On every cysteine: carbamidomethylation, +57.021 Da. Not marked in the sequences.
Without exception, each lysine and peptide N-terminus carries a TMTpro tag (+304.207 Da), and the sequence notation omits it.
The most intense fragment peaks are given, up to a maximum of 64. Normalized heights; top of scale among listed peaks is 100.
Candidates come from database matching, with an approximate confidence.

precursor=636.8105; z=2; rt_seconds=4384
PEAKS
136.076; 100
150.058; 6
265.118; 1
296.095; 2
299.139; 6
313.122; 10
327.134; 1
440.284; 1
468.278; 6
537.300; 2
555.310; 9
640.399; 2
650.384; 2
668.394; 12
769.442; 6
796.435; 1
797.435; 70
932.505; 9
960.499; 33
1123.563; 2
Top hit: YSLEYYM [99%]
Modified residues: only the fixed ones
Molecular formula: C54[13C]7H86N8[15N]2O17S
Share of listed intensity explained: 99%
Bonds covered: 6 of 6
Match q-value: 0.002
Specificity: one end was not made by the enzyme
Fragment assignments:
136.076 immonium Y
150.058 y1
299.139 int. YY-CO
313.122 y2
327.134 int. YY
440.284 a1
468.278 b1
537.300 b2-H2O
555.310 b2
640.399 a3
650.384 b3-H2O
668.394 b3
769.442 a4
797.435 b4
932.505 a5
960.499 b5
1123.563 b6

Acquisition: Material from Mus musculus was analysed. Recorded for this sample: extract: streptavidin-enriched biotinylated proteins; fraction: fraction 4. Proteins were digested with trypsin. The fragmentation method was HCD.